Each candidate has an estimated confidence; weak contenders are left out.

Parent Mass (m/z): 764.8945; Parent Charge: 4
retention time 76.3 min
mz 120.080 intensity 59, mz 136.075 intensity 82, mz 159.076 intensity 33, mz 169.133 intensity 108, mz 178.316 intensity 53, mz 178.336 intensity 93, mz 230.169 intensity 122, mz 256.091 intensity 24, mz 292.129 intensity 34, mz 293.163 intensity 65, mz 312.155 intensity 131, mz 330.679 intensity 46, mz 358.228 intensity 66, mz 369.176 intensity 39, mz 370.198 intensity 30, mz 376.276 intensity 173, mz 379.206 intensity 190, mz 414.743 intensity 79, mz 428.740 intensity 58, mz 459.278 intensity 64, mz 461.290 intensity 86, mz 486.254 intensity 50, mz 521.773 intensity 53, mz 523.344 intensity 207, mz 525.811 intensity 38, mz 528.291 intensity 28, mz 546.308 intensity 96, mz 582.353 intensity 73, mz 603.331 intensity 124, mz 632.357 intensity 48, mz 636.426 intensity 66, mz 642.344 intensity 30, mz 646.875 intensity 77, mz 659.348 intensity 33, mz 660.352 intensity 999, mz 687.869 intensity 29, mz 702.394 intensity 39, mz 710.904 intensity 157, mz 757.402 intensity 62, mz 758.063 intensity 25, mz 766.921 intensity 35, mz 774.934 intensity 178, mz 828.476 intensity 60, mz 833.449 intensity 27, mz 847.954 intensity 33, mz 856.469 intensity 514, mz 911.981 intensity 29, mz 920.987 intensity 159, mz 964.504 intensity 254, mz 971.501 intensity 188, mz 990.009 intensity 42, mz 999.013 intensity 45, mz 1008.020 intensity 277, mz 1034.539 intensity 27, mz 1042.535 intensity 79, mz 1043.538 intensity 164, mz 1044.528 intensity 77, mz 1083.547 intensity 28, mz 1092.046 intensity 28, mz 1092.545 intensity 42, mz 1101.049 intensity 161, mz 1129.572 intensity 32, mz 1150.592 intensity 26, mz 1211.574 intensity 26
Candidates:
1) [+229.1629]-QTSGGPVDASSEYQQELERELFK[+229.1629], high
Modifications: a TMT 6/10/11-plex tag on the N-terminus and a TMT 6/10/11-plex tag on K23; Formula: C127[13C]8H212N32[15N]2O46; Calculated mass: 3055.5504 Da; Explained intensity: 81%; Backbone bonds with an ion: 20 of 22; Observed mass: 3055.549 Da; Order taken from the database: E12-Y13, R19-E20
Assignments:
376.276: y1
523.344: y2
636.426: y3
461.290: y5^2
525.811: y6^2
582.353: y7^2
646.875: y8^2
710.904: y9^2
774.934: y10^2
920.987: y12^2
964.504: y13^2
1008.020: y14^2
1043.538: y15^2
1101.049: y16^2
1150.592: y17^2
358.228: b1
459.278: b2
546.308: b3
603.331: b4
660.352: b5
757.402: b6
856.469: b7
971.501: b8
1042.535: b9
1129.572: b10
702.394: y9-NH3^2
847.954: y11-NH3^2
911.981: y12-H2O^2
999.013: y14-H2O^2
1034.539: y15-H2O^2
1092.046: y16-H2O^2
1092.545: y16-NH3^2
642.344: b5-H2O
632.357: a5
828.476: a7
159.076: int AS
292.129: int YQ
312.155: int PVD
369.176: int GPVD
120.080: immonium F
136.075: immonium Y
230.169: tag ion

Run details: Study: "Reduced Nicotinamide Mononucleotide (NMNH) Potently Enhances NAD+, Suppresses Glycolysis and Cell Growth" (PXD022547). The sample is from Homo sapiens. Sample details: material: cultured cells. Proteins were digested with trypsin. Which instrument and fragmentation? Orbitrap Fusion Lumos and HCD.